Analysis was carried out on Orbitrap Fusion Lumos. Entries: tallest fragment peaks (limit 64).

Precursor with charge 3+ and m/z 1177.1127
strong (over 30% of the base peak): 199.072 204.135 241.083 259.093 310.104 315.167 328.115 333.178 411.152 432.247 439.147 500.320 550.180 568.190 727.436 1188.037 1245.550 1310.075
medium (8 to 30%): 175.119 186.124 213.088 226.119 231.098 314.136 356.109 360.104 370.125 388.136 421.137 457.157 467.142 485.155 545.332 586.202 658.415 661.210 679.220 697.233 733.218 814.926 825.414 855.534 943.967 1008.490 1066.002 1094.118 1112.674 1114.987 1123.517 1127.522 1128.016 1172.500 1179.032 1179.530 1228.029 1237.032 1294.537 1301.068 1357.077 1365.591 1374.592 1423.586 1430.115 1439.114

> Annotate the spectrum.
186.124: y2-H2O
204.135: y2
231.098: a2
241.083: b2-H2O
259.093: b2
315.167: y3-H2O
328.115: b3-H3PO4
333.178: y3
360.104: internal DED
370.125: internal EEE-H2O
388.136: internal EEE
432.247: y4
457.157: b4-H3PO4
545.332: y5
586.202: b5-H3PO4
658.415: y6
727.436: y7-H3PO4
814.926: y14-H3PO4^2+
825.414: y7
855.534: y8-H3PO4
943.967: y16-H3PO4^2+
1008.490: y17-H3PO4^2+
1066.002: y18-H3PO4^2+
1112.674: y10-H3PO4
1114.987: y18^2+
1123.517: y19-H3PO4^2+
1172.500: y19^2+
1188.037: y20-H3PO4^2+
1228.029: y20-H2O^2+
1237.032: y20^2+
1245.550: y21-H3PO4^2+
1294.537: y21^2+
1310.075: y22-H3PO4^2+
1374.592: y23-H3PO4^2+
1423.586: y23^2+
1439.114: y24-H3PO4^2+

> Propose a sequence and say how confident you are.
EES[+79.9663]EEEEDEDDEEEEEEEKEKS[+79.9663]LIVEGK [99%]

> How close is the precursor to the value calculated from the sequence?
The calculated value is m/z 1177.1114, and the resulting error is +1.1 ppm.

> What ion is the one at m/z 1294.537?
The signal at m/z 1294.537 corresponds to y21^2+, namely the last 21 residues (DEDDEEEEEEEKEKSLIVEGK), charge 2+.

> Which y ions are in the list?
y2, y3, y4, y5, y6, y7, y18, y19, y20, y21 and y23.

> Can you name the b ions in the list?
b2.